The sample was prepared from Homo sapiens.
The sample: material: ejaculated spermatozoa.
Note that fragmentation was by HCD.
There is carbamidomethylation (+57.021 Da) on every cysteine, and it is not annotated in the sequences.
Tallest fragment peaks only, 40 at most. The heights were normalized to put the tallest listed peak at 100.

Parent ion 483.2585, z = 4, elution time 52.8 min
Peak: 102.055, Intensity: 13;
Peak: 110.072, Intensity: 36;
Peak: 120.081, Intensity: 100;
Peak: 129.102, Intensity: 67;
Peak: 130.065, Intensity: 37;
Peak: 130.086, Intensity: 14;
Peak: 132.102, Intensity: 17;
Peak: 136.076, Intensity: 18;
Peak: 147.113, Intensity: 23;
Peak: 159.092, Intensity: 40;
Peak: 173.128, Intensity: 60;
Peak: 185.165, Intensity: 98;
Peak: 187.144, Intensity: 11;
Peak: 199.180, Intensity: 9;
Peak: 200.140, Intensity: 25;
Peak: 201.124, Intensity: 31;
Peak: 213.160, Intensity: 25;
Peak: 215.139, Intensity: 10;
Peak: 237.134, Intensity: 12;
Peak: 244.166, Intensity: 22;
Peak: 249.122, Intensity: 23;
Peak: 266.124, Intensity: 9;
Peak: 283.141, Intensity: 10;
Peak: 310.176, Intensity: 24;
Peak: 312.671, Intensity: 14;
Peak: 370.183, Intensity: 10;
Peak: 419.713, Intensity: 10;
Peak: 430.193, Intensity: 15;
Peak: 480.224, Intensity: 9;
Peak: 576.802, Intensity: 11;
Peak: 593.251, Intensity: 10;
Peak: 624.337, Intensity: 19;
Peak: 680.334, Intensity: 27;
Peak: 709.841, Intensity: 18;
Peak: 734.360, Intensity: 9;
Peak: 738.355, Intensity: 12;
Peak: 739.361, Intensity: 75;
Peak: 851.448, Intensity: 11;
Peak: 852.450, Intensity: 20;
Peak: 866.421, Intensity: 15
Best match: VLTVVHQDWLN(+0.98)GKEYK (0.90)
Formula: C89H136N22O26; Calculated monoisotopic mass: 1928.9996 Da; Explained intensity: 66%; Taxon: Homo sapiens
Interpreted peaks: a(2) 185.165 | y(6) 739.361 | y(1)-H2O 129.102 | internal TV-CO 173.128 | imm(W) 159.092 | imm(H) 110.072 | internal TV 201.124 | b(2) 213.160 | y(2) 310.176 | y(1) 147.113 | y(7) 852.450 | y(5) 624.337 | y(11)(2+) 709.841 | imm(Y) 136.076 | internal N(+0.98)GKE 430.193 | y(5)(2+) 312.671 | y(1)-NH3 130.086 | imm(E) 102.055 | internal VH 237.134 | internal LT-CO 187.144 | internal LT 215.139 | y(6)(2+) 370.183 | internal VHQD 480.224 | internal HQ 266.124